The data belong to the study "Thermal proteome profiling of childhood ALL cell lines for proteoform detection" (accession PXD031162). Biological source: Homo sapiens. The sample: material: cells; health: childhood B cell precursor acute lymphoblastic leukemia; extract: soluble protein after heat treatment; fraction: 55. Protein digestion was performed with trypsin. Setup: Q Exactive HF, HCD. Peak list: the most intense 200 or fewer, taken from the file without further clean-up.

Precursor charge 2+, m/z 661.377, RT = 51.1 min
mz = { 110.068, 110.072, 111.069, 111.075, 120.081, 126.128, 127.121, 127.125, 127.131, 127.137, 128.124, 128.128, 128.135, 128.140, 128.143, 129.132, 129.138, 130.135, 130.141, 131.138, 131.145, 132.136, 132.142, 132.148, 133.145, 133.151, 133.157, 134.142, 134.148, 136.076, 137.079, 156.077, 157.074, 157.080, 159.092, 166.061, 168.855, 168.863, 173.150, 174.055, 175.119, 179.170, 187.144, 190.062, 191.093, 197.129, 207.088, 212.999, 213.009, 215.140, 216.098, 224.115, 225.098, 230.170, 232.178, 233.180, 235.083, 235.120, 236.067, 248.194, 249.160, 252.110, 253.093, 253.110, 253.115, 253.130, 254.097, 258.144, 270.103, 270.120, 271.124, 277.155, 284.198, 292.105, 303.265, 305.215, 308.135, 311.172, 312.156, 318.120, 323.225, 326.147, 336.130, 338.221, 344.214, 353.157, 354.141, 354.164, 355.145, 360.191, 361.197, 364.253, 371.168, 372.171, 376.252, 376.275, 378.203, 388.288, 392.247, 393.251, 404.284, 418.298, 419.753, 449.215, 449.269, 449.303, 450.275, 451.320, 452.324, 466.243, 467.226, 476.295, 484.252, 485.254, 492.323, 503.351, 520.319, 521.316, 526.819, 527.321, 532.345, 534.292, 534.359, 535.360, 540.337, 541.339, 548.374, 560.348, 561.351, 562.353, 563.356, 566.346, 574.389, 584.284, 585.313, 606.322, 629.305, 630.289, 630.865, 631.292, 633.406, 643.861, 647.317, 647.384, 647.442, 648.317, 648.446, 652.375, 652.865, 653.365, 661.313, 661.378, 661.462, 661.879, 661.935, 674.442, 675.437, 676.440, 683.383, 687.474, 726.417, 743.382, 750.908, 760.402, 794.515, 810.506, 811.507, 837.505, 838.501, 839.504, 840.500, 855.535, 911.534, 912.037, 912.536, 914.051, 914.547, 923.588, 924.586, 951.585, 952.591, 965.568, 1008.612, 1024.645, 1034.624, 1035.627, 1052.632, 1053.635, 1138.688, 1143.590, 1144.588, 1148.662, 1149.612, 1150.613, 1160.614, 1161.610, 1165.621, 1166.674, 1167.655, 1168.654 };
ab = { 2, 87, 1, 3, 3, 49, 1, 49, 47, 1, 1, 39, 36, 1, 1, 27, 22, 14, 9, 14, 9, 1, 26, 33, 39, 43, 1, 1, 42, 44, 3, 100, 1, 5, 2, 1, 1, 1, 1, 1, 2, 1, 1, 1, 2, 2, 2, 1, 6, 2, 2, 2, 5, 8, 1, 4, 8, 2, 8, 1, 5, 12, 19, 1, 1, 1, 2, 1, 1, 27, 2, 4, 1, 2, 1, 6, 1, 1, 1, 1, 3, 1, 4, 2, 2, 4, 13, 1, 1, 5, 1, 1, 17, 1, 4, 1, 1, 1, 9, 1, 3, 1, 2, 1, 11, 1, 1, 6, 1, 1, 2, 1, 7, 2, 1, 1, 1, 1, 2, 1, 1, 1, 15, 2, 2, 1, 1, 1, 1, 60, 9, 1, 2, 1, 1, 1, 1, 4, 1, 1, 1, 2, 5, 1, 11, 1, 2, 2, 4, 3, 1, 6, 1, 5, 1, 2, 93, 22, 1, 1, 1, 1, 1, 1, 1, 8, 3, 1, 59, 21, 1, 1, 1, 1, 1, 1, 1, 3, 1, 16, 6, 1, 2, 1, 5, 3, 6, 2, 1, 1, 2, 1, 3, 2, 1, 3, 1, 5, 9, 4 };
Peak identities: y1 +H = 156.077 | y2 +N = 270.120 | y3 +T = 371.168 | y4 +L = 484.252 | y5 +Y = 647.317 | y6 +I = 760.402 | b1 +(+304.21)-S = 392.247 | b2 +G = 449.269 | b3 +L = 562.353 | b4 +I = 675.437 | b5 +Y = 838.501 | b6 +L = 951.585 | b7 +T = 1052.632 | b8 +N = 1166.674 | y2-H2O = 252.110 | y2-NH3 = 253.093 | y3-H2O = 353.157 | y3-NH3 = 354.141 | y4-H2O = 466.243 | y4-NH3 = 467.226 | y5-H2O = 629.305 | y5-NH3 = 630.289 | b7-H2O = 1034.624 | b8-H2O = 1148.662 | a1 = 364.253 | a3 = 534.359 | a4 = 647.442 | a5 = 810.506 | a6 = 923.588 | a8 = 1138.688 | precursor-H2O++ = 652.375 | precursor-NH3++ = 652.865 | precursor++ = 661.378 | internal LT-CO = 187.144 | internal LT-H2O = 197.129 | internal LT = 215.140 | internal TN = 216.098 | internal IY-CO = 249.160 | internal IY = 277.155 | internal GLI = 284.198 | internal YLT-H2O = 360.191 | internal YLT = 378.203 | immonium H = 110.072 | immonium Y = 136.076 | whole tag = 305.215 | reporter ion = 126.128 | reporter ion = 127.121 | reporter ion = 127.125 | reporter ion = 127.131 | reporter ion = 127.137 | reporter ion = 128.124 | reporter ion = 128.128 | reporter ion = 128.135 | reporter ion = 128.140 | reporter ion = 128.143 | reporter ion = 129.132 | reporter ion = 129.138 | reporter ion = 130.135 | reporter ion = 130.141 | reporter ion = 131.138 | reporter ion = 131.145 | reporter ion = 132.136 | reporter ion = 132.142 | reporter ion = 132.148 | reporter ion = 133.145 | reporter ion = 133.151 | reporter ion = 133.157 | reporter ion = 134.142 | reporter ion = 134.148 | immonium H M+1 = 111.075 | immonium Y M+1 = 137.079 | y1 M+1 = 157.080 | y2-H2O M+1 = 253.110 | y2-H2O M+1 = 253.115 | y2 M+1 = 271.124 | y3-NH3 M+1 = 355.145 | internal YLT-H2O M+1 = 361.197 | y3 M+1 = 372.171 | b1 M+1 = 393.251 | b2 M+1 = 450.275 | y4 M+1 = 485.254 | a3 M+1 = 535.360 | b3 M+1 = 563.356 | y5-NH3 M+1 = 631.292 | y5 M+1 = 648.317 | a4 M+1 = 648.446 | precursor-NH3++ M+1 = 653.365 | precursor++ M+1 = 661.879 | b4 M+1 = 676.440 | a5 M+1 = 811.507 | b5 M+1 = 839.504 | a6 M+1 = 924.586 | b6 M+1 = 952.591 | b7-H2O M+1 = 1035.627 | b7 M+1 = 1053.635
Candidates:
* (+304.21)-SGLIYLTNH	99%
Elemental formula: C54[13C]7H97N13[15N]2O17
Theoretical neutral mass: 1320.7362 Da
Matched intensity: 87%
Cleavages seen: 8 of 8
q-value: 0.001
Protein's organism: Homo sapiens